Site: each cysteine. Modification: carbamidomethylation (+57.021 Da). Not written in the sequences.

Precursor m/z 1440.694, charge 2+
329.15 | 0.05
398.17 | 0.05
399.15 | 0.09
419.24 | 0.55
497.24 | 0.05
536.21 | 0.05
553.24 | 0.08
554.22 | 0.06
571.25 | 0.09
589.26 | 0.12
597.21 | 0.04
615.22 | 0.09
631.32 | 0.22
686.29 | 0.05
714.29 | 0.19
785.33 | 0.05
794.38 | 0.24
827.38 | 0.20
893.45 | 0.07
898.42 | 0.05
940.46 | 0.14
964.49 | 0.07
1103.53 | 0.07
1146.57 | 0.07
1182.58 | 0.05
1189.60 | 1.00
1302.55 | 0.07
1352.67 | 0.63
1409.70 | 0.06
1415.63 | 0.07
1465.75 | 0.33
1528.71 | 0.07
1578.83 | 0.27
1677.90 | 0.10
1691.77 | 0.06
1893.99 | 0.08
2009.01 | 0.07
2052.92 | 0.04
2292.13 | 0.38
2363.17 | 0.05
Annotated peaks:
419.24 → y3 +PFR
631.32 → y5 +PD
794.38 → y6 +Y
893.45 → y7 +V
964.49 → y8 +A
1189.60 → y10 +PQ
1352.67 → y11 +Y
1465.75 → y12 +I
1578.83 → y13 +I
1677.90 → y14 +V
1893.99 → y16 +SE
2009.01 → y17 +D
2292.13 → y20 +PGE
1146.57 → y20^2
2363.17 → y21 +A
589.26 → b7
1302.55 → b14
1415.63 → b15 +I
1528.71 → b16 +I
1691.77 → b17 +Y
571.25 → b7-H2O
399.15 → internal PGED
615.22 → internal PGEDSE
Peptide call: GSSTGQAPGEDSEVIIYPQAVYPDPFR
Confidence: very high, 99%
Calculated mass: 2879.3614 Da | Share of listed intensity explained: 79% | Bonds covered: 14 of 26 | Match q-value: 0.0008 | Protein match: Glutamine synthetase (Esi_0188_0004, D7FPA6) | Precursor neutral mass: 2879.373 Da

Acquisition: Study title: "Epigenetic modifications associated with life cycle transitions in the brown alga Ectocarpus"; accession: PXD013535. Sample organism: Ectocarpus siliculosus. Digestion was done with trypsin. Fragmentation was carried out by HCD, with Q Exactive HF-X as the instrument.